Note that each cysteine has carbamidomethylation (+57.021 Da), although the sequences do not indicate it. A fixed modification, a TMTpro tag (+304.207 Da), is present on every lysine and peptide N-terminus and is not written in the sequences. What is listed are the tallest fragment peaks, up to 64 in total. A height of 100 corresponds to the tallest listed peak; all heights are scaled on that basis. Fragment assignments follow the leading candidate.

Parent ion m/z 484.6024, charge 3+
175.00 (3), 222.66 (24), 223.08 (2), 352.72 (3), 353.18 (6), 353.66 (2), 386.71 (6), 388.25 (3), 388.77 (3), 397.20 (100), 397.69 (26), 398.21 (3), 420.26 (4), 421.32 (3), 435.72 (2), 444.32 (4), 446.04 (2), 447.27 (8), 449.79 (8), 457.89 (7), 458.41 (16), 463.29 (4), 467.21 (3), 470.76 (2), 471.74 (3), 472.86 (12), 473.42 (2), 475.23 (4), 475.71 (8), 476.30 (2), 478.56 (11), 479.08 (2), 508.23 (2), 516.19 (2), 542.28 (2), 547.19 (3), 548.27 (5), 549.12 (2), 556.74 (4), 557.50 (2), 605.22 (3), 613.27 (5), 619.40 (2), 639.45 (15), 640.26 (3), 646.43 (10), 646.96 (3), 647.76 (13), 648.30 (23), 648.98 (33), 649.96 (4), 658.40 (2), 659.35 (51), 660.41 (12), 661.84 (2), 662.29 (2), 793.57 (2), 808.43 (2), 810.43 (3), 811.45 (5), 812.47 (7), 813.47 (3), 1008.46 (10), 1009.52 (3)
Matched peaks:
- y1, 175.00
- y3, 444.32
- y3 2+, 222.66
- y6 2+, 397.20
- b4, 659.35
- b7, 1008.46
- b9 2+, 639.45
- precursor-H2O 3+, 478.56
- b4 13C, 660.41
- b7 13C, 1009.52
Best hit: AAPDYADLRR
Confidence: 90%
Mods: only the fixed ones; Formula: C57[13C]7H103N17[15N]2O19; Calculated monoisotopic mass: 1450.7853 Da; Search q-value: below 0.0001; From protein: Cytochrome P450 (KY5_3474, A0A291QA39); Position in protein: 292-301; Species: Streptomyces formicae; Precursor neutral mass: 1450.785 Da; Residues the ladder does not order: A1-D4, Y5-D7, L8-R9

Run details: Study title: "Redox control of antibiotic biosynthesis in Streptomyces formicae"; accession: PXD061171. The sample analysed here came from Streptomyces formicae. Conditions of this sample: material: whole-cell biomass; medium: SFM agar; time: 5 days growth. Protease used: trypsin. Note that the data were acquired on Orbitrap Eclipse with CID fragmentation. Expect fragment mass errors of up to 0.5 m/z.